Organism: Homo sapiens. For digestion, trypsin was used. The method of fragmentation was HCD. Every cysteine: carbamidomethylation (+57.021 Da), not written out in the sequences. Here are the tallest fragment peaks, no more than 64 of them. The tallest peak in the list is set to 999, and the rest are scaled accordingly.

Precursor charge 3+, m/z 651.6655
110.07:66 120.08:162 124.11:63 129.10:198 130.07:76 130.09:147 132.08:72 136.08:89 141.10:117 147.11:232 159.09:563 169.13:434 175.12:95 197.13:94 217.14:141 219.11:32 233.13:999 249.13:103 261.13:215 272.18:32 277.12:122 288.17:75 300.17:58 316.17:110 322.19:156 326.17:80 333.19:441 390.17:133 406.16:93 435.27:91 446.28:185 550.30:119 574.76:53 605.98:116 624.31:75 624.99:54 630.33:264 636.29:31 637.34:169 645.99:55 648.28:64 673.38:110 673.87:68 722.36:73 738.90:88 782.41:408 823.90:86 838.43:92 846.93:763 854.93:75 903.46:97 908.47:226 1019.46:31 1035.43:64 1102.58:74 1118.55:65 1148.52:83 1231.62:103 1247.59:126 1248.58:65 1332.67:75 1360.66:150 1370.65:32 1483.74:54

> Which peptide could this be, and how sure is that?
M[Oxidation]IESMSRPSMELVLWK
Probability correct: 0.99

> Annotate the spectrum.
129.10: y1-H2O
130.09: y1-NH3
147.11: y1
159.09: Imm-W
197.13: b2-CH4SO
233.13: a2
261.13: b2
272.18: internal LW-CO
300.17: internal LW
316.17: y2-NH3
326.17: b3-CH4SO
333.19: y2
390.17: b3
446.28: y3
574.76: b10-H2O 2+
630.33: precursor-CH4SO 3+
645.99: precursor-NH3 3+
648.28: b11 2+
738.90: y12 2+
782.41: y13 2+
846.93: y14 2+

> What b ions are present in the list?
b2, b3 and b11.

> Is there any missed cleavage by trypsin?
Count: 0.

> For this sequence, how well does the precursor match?
The m/z calculates to 651.6596, so the error is +9.1 ppm.

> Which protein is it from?
Coiled-coil domain-containing protein 117 (CCDC117, Q8IWD4), residues 197 to 212.